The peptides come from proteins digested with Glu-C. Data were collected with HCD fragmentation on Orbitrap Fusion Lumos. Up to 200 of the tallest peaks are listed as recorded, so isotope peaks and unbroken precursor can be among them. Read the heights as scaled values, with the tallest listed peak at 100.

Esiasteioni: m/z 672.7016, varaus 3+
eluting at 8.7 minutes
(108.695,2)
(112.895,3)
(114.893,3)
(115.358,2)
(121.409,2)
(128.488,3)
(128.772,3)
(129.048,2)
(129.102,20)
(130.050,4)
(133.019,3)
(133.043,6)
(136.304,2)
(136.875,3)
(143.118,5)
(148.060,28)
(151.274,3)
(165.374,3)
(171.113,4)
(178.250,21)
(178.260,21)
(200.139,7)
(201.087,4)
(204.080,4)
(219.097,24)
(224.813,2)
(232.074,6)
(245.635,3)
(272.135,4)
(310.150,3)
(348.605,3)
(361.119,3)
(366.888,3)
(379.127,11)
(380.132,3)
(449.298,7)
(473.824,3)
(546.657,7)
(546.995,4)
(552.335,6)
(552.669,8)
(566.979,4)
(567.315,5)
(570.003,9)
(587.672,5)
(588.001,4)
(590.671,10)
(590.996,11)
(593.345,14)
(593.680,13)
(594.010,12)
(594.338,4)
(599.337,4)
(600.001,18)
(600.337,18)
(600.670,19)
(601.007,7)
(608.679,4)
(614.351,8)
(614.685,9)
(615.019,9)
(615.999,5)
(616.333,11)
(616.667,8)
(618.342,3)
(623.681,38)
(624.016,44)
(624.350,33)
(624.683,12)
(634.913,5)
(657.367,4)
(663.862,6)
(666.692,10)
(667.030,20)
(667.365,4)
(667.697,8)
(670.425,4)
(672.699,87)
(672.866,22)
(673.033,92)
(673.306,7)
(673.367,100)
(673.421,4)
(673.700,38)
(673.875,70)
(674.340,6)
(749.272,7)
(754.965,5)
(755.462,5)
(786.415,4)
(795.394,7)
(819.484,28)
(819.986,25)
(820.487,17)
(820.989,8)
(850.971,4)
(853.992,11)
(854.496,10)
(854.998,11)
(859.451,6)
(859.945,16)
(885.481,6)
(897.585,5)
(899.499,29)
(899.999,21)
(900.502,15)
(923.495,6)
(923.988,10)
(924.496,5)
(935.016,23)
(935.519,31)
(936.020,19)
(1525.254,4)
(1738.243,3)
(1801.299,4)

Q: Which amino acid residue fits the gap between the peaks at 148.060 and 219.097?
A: Difference 71.037, in line with alanine (A) (residue mass 71.037).

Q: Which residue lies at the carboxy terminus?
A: Glutamate, symbol E.

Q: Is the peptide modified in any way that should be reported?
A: Yes; carbamidomethylation on C17.

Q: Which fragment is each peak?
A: {"148.060": "y1", "219.097": "y2", "379.127": "y3", "749.272": "y7", "795.394": "y15++", "859.451": "y16++", "923.495": "y17++", "615.999": "y17+++", "171.113": "b2", "670.425": "b6", "897.585": "b8", "449.298": "b8++", "754.965": "b15++", "819.484": "b16++", "899.499": "b17++", "935.016": "b18++", "130.050": "y1-H2O", "201.087": "y2-H2O", "361.119": "y3-H2O", "143.118": "a2", "666.692": "parent-H2O+++", "667.030": "parent-NH3+++", "672.699": "parent+++", "133.043": "immonium C(cam)", "380.132": "y3 M+1", "667.365": "parent-NH3+++ M+1", "667.697": "parent-NH3+++ M+2", "673.033": "parent+++ M+1", "673.367": "parent+++ M+2", "673.700": "parent+++ M+3", "755.462": "b15++ M+1", "819.986": "b16++ M+1", "820.487": "b16++ M+2", "820.989": "b16++ M+3", "899.999": "b17++ M+1", "900.502": "b17++ M+2", "935.519": "b18++ M+1", "936.020": "b18++ M+2"}

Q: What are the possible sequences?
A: VAKKKDKVKKGGPGSEC(cam)AE
P(correct): 0.99
Other contenders: -